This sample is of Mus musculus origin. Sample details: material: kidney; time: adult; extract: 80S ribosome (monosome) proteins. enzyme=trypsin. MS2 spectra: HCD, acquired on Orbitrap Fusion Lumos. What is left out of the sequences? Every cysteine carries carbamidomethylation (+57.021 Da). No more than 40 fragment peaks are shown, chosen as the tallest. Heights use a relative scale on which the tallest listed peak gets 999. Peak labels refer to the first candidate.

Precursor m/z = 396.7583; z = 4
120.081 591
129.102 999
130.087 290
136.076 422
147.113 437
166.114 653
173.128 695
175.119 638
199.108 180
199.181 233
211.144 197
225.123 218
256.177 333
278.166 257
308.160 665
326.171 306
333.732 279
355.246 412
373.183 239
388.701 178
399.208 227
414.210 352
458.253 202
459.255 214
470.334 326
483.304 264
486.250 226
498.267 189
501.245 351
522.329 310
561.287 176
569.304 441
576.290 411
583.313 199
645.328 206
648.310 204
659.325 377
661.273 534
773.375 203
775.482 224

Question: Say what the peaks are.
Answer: 147.113 = y_1 +K, 470.334 = y_4 +PLI, 775.482 = y_7 +PHA, 256.177 = b_2 +RV, 355.246 = b_3 +V, 483.304 = b_4 +Q, 522.329 = b_9++, 129.102 = y_1-H2O, 130.087 = y_1-NH3, 120.081 = b_2-NH3++

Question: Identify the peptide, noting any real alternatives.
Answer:
* RVVQVVKPHAPLIK (0.99)

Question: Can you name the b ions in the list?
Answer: b2, b3, b4 and b9.

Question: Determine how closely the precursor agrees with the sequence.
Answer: Error in ppm: +0.4 (calculated m/z 396.7582).

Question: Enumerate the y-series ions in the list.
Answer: y1, y4 and y7.

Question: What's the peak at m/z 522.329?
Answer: The m/z 522.329 peak is b_9++, meaning the first 9 residues (RVVQVVKPH), charge 2+.